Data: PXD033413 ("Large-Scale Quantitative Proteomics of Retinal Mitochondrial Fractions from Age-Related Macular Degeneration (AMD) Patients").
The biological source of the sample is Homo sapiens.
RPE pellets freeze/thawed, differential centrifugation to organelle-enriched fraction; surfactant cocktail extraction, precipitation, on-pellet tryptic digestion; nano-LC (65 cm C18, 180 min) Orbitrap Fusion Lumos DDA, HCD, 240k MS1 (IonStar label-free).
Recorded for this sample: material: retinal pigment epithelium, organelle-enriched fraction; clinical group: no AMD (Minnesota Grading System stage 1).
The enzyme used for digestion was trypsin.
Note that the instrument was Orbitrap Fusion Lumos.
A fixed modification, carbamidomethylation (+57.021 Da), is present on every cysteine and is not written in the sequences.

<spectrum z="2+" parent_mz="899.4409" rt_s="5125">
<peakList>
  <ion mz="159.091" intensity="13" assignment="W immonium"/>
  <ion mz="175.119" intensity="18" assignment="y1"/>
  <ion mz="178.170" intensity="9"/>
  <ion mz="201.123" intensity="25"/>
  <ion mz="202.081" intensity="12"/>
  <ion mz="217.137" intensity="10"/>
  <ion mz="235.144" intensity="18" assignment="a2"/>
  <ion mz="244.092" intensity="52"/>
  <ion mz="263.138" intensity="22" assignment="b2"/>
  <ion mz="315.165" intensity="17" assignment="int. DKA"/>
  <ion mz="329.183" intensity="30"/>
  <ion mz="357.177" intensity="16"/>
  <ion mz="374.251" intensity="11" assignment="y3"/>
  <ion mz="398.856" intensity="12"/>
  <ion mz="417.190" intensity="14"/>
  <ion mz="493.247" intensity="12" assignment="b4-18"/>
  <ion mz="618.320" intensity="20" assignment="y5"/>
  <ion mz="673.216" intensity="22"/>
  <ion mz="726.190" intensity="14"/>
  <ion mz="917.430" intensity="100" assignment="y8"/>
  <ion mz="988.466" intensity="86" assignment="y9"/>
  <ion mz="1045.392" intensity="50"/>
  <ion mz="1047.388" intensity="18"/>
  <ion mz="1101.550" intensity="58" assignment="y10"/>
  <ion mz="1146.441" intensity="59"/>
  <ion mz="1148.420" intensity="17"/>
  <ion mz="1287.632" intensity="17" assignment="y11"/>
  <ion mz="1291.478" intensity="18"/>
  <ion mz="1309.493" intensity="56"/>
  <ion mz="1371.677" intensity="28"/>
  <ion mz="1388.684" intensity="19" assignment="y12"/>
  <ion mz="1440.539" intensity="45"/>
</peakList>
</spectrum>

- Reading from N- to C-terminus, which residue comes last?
  Residue: arginine (R).

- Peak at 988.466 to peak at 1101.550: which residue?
  Gap 113.084: leucine or isoleucine (L/I), residue mass 113.084.

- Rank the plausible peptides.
  VYFTWLAPSDEDKAR
Confidence in the match: 99%

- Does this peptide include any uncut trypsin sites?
  Uncut after K13; total 1.

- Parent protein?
  Beta-1,3-glucosyltransferase (B3GLCT, Q6Y288), residues 473 to 487.